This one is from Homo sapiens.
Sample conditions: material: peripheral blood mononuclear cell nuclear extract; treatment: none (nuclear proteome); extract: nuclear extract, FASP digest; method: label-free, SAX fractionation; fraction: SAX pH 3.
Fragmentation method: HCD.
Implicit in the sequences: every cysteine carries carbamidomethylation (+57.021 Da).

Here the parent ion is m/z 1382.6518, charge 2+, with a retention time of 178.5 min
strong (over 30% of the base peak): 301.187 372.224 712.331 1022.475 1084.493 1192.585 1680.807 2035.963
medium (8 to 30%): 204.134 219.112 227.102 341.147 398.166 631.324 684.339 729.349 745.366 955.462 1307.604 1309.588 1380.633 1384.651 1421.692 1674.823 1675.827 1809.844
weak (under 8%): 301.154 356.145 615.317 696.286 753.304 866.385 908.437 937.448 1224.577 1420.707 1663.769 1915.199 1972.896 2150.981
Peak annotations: [(204.134, "y2"), (219.112, "b2"), (227.102, "internal PE"), (301.187, "y3"), (341.147, "internal PEN"), (356.145, "internal PEE"), (372.224, "y4"), (398.166, "internal GPEN"), (615.317, "b6"), (631.324, "y6"), (696.286, "internal PENPEE"), (712.331, "b7-NH3"), (729.349, "b7"), (745.366, "y7"), (908.437, "y8"), (937.448, "b9-H2O"), (955.462, "b9"), (1022.475, "y9"), (1084.493, "b10"), (1192.585, "y11"), (1307.604, "y12"), (1420.707, "y13"), (1663.769, "y15-NH3"), (1680.807, "y15"), (1809.844, "y16"), (2035.963, "y18")]
Top hit: AFLGPENPEEPYLDGINYNCVAPGK (confidence 0.99)
Elemental formula: C124H182N30O40S; Intensity explained: 82%; Bond coverage: 15 of 24; From protein: Structural maintenance of chromosomes protein 1A (SMC1A, Q14683); Protein positions: 1096-1120; Observed mass: 2763.289 Da; Stretches of unproven order: A1-F2, L3-E6, P8-E9, P11-Y12, G15-I16, C20-V21, G24-K25